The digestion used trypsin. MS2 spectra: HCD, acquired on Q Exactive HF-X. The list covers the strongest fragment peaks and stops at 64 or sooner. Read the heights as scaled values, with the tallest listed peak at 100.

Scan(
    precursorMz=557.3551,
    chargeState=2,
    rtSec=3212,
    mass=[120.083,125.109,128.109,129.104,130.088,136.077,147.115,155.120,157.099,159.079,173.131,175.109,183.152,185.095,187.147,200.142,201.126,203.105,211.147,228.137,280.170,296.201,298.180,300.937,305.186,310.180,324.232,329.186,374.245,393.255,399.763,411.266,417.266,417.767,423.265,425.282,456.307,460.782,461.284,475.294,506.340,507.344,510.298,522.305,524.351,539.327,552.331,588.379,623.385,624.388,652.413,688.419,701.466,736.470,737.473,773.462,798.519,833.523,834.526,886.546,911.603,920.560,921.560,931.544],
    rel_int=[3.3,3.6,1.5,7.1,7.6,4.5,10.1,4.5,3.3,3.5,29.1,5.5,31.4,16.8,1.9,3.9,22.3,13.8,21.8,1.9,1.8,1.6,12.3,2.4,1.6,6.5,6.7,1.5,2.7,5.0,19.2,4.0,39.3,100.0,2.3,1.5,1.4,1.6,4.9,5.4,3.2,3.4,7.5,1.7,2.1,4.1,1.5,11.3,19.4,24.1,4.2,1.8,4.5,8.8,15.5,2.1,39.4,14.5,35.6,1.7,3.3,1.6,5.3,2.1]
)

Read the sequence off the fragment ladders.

Neutral mass 1112.696 Da (precursor m/z 557.3551, 2+).

y ladder, read from the C-terminal end, beginning with water plus a proton (19.018):
y1 147.115: +128.097 = K
y3 374.245: +227.130 = perhaps A + R, or L/I + N, or Q + V (order unknown)
y4 475.294: +101.049 = T
y5 588.379: +113.085 = L/I
y6 701.466: +113.087 = L/I
y7 798.519: +97.053 = P
y8 911.603: +113.084 = L/I
MH+ - last y ion: 202.10 = a mass that would fit T + T

Combined: [202.10 Da]LPLLT[227.130 Da]K. These steps give only the mass of each gap. Any L could be I.

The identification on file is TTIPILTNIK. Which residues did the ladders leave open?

202.10: TT, 202.095 by calculation
227.130: NI, 227.127 by calculation
Total: 1112.681 Da calculated, 1112.696 Da from the precursor.

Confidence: secure, 99%
Peak annotations: y1 147.115 | y3 374.245 | y4 475.294 | y5 588.379 | y6 701.466 | y7 798.519 | y7^2 399.763 | y8 911.603 | y8^2 456.307 | b2 203.105 | y1-H2O 129.104 | y1-NH3 130.088 | b2-H2O 185.095 | b3-H2O 298.180 | a2 175.109 | internal IPI 324.232 | internal LTN 329.186 | internal TIPI 425.282 | internal PILTN 539.327 | internal PILTNI 652.413